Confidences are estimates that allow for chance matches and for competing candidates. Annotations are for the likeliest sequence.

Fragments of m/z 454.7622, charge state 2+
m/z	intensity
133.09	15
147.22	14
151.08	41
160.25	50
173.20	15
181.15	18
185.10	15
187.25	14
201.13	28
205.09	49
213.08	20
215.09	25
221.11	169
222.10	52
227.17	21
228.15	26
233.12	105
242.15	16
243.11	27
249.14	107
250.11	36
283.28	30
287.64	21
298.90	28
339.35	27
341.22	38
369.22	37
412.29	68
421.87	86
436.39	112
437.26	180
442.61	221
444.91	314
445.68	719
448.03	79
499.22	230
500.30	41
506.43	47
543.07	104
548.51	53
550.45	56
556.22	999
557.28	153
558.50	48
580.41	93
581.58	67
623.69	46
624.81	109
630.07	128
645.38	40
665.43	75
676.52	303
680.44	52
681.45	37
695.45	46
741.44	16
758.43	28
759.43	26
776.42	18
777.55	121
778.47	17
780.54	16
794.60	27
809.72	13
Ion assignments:
  151.08 y1
  205.09 a2
  215.09 b2-H2O
  233.12 b2
  445.68 precursor-H2O(2+)
  499.22 b5-H2O
  506.43 y4
  676.52 y6
  758.43 b7
  777.55 y7
  778.47 y7 M+1
Proposed sequence: MTGLNLQK(+4.03) (high)
Calculated monoisotopic mass: 907.5099 Da
Bond coverage: 4 of 7
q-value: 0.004
Protein: Small ribosomal subunit protein mS22 (MRPS22, P82650)
Protein positions: 82-89
Taxon: Homo sapiens
Measured neutral mass: 907.510 Da
Order not shown by the fragments: G3-L4, N5-Q7

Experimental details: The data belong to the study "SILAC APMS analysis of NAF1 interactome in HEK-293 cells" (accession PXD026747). Source organism: Homo sapiens. enzyme=trypsin. Instrument: LTQ Orbitrap Elite. Fragment masses are of low resolution, good to about 0.5 m/z.